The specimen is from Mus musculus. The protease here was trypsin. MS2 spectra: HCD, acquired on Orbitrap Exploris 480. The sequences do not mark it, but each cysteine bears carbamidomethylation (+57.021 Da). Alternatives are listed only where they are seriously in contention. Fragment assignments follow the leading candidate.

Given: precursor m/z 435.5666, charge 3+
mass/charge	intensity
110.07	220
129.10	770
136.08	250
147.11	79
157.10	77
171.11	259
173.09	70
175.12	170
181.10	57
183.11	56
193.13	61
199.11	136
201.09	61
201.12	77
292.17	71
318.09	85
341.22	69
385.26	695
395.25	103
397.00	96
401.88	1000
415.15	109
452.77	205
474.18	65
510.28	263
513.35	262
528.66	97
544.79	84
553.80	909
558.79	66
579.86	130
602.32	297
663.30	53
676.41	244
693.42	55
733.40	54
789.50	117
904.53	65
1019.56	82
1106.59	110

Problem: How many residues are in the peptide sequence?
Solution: It has 11 residues.

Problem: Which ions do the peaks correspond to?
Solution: 175.12: y1+ +R, 385.26: y3+ +PL, 193.13: y3++, 513.35: y4+ +K, 676.41: y5+ +Y, 789.50: y6+ +L, 395.25: y6++, 904.53: y7+ +D, 452.77: y7++, 1019.56: y8+ +N(deam), 510.28: y8++, 1106.59: y9+ +S, 553.80: y9++, 602.32: y10++ +P, 401.88: y10+++, 199.11: b2+ +TP, 544.79: y9-H2O++, 181.10: b2-H2O+, 171.11: a2+, 292.17: int YK, 318.09: int SN(deam)D, 415.15: int PSN(deam)D, 136.08: imm Y

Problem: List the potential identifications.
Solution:
1. TPSN(deam)DLYKPLR (secure, 99%)